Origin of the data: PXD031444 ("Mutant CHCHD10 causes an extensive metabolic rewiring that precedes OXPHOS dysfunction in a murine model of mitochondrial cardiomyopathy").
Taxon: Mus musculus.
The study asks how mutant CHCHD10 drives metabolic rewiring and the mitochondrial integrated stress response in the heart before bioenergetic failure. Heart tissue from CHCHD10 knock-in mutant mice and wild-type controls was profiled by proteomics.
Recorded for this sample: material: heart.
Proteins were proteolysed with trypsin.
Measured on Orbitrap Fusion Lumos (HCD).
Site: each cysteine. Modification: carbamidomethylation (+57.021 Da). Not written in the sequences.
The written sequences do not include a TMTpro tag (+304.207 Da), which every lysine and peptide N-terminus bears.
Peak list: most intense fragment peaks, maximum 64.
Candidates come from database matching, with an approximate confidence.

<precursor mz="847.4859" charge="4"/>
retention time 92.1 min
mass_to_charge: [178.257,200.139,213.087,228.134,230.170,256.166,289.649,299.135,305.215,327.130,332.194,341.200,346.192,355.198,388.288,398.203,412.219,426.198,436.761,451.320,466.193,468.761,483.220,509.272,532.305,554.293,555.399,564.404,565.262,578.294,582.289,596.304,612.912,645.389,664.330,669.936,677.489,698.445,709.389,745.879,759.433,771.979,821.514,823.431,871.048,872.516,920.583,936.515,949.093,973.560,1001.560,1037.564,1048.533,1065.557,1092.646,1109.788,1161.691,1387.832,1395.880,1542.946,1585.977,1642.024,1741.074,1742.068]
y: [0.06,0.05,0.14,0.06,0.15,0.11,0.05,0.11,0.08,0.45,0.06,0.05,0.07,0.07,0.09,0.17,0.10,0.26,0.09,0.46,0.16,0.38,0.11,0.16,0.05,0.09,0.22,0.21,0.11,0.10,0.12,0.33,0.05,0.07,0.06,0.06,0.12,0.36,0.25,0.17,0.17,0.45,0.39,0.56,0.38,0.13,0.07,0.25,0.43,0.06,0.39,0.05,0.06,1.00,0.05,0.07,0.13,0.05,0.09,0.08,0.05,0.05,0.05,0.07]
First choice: GM[Oxidation]SLNLEPDNVGVVVFGNDKLIK
Confidence in the match: 99%
Chemical formula: C133[13C]21H255N31[15N]6O44S
Theoretical neutral mass: 3385.9101 Da
Matched intensity: 79%
Bond coverage: 18 of 22
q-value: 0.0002
From protein: ATP synthase F(1) complex subunit alpha, mitochondrial (Atp5f1a, Q03265)
Protein's organism: Mus musculus
Residues the ladder does not order: G1-M2, P8-V11
Peaks accounted for:
  451.320 y1
  564.404 y2
  677.489 y3
  1109.788 y4
  555.399 y4 2+
  612.912 y5 2+
  669.936 y6 2+
  1395.880 y7
  698.445 y7 2+
  1542.946 y8
  771.979 y8 2+
  1642.024 y9
  821.514 y9 2+
  1741.074 y10
  871.048 y10 2+
  920.583 y11 2+
  949.093 y12 2+
  1161.691 y16 2+
  509.272 b2
  596.304 b3
  709.389 b4
  823.431 b5
  936.515 b6
  1065.557 b7
  532.305 b3-CH4SO
  578.294 b3-H2O
  645.389 b4-CH4SO
  759.433 b5-CH4SO
  872.516 b6-CH4SO
  1001.560 b7-CH4SO
  1048.533 b7-NH3
  1037.564 a7
  200.139 int. LN-CO
  213.087 int. PD
  228.134 int. LN
  256.166 int. VGV
  327.130 int. PDN
  426.198 int. PDNV
  483.220 int. PDNVG
  582.289 int. PDNVGV
  305.215 cleaved tag
  1742.068 y10 13C